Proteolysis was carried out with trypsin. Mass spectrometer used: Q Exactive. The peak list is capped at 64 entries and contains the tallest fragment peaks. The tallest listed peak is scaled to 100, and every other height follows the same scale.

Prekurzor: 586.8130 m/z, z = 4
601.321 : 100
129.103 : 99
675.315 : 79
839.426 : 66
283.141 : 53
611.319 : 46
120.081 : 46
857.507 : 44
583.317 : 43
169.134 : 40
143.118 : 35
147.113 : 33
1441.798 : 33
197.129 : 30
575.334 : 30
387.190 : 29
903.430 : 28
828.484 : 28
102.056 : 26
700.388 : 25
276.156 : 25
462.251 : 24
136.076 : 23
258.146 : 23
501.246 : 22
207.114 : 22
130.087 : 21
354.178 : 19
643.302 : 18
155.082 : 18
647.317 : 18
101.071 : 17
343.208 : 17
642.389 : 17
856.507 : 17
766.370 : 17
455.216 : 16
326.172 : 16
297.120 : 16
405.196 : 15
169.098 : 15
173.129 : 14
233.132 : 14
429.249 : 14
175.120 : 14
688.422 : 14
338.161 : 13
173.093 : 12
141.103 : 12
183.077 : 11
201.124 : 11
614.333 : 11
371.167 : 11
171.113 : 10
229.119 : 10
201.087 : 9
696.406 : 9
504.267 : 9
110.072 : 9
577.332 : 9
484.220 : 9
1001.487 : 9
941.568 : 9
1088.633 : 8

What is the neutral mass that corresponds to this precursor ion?
First m/z − 1.00728, then × 4: 2343.223 Da.

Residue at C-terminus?
Lysine, symbol K.

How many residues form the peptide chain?
Peptide length = 20 residues.

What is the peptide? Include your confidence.
M[Oxidation]IREEIDPGQAFIKVPVEEK, 99%

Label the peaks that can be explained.
147.11,y1
276.16,y2
405.20,y3
504.27,y4
601.32,y5
700.39,y6
828.48,y7
941.57,y8
1088.63,y9
1441.80,y13
675.32,b5
338.16,b5++
903.43,b7
614.33,b16+++
129.10,y1-H2O
130.09,y1-NH3
258.15,y2-H2O
387.19,y3-H2O
197.13,b2-CH4SO
611.32,b5-CH4SO
839.43,b7-CH4SO
233.13,a2
647.32,a5
283.14,int(PGQ)
326.17,int(IDP)
354.18,int(PGQA)
455.22,int(EIDP)
501.25,int(PGQAF)
101.07,imm. Q
102.06,imm. E
120.08,imm. F
Likely interfering peptide: EANPAILGMVR [z=2] - y1 175.12, b2 201.09, y4 462.25, y5 575.33, y6 688.42, y8 856.51